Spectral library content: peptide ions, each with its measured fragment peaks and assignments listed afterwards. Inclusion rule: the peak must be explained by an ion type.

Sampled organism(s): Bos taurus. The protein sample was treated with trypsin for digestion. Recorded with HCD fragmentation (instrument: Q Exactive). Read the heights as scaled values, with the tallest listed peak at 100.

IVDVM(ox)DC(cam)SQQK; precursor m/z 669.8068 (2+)
147.113 (56%) "y(1)"
185.165 (100%) "a(2)"
213.160 (43%) "b(2)"
328.187 (49%) "b(3)"
765.313 (43%) "y(6)"
912.354 (47%) "y(7)"
1011.429 (32%) "y(8)"
1062.446 (55%) "y(9)-CH4SO"
1126.447 (88%) "y(9)"
Confidence: confident

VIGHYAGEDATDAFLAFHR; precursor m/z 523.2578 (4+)
159.077 (10%) "int. GE-CO"
167.092 (11%) "int. GH-CO"
175.119 (34%) "y(1)"
185.165 (50%) "a(2)"
187.072 (17%) "int. GE"
195.087 (20%) "int. GH"
213.160 (20%) "b(2)"
217.083 (17%) "int. TD"
270.111 (8%) "int. DAT-H2O"
288.119 (9%) "int. DAT"
322.188 (11%) "y(5) 2+"
358.150 (10%) "int. GHY"
429.188 (8%) "int. GHYA"
459.246 (43%) "y(3)"
488.753 (16%) "y(8) 2+"
530.282 (100%) "y(4)"
539.276 (18%) "y(9) 2+"
615.272 (17%) "b(12) 2+"
643.366 (77%) "y(5)"
790.440 (43%) "y(6)"
861.474 (25%) "y(7)"
942.433 (18%) "b(9)"
976.499 (26%) "y(8)"
Confidence: confident